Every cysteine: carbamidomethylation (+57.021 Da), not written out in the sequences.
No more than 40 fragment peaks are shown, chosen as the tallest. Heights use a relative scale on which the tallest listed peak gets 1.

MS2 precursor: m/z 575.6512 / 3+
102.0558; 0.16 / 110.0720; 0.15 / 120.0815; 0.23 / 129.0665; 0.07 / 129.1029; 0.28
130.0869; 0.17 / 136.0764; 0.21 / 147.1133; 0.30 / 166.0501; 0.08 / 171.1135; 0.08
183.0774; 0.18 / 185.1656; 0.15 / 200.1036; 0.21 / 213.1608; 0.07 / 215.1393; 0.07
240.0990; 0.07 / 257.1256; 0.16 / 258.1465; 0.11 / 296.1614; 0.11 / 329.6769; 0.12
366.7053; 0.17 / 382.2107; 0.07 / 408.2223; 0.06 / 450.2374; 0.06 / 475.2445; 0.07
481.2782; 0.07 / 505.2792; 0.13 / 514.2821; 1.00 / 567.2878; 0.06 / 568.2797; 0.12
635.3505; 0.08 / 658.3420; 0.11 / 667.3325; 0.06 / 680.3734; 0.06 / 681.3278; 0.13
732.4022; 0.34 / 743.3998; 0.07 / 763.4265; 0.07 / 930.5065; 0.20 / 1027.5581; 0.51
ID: AQGAGVTLPPTPSGSRTK (confidence 90%)
Modified residues: none
Elemental formula: C73H125N23O25
Theoretical neutral mass: 1723.9217 Da
Mass error: +5.8 ppm
Matched intensity: 71%
Bonds covered: 7 of 17
Protein: Pyridoxal-dependent decarboxylase domain-containing protein 1 (PDXDC1, Q6P996)
Taxon: Homo sapiens
Annotation:
147.1133: y1
635.3505: y6
732.4022: y7
366.7053: y7++
930.5065: y9
1027.5581: y10
514.2821: y10++
763.4265: y16++
200.1036: b2
257.1256: b3
129.1029: y1-H2O
130.0869: y1-NH3
408.2223: y8-H2O++
505.2792: y10-H2O++
183.0774: b2-NH3
240.0990: b3-NH3
567.2878: b7-H2O
568.2797: b7-NH3
680.3734: b8-H2O
129.0665: int GA
215.1393: int TL
258.1465: int GVT
296.1614: int PPT

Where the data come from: The sample material stems from Homo sapiens. Experimental condition: method: Q Exactive, LC-MS/MS. Protease used: trypsin. The peptide ions were fragmented by HCD.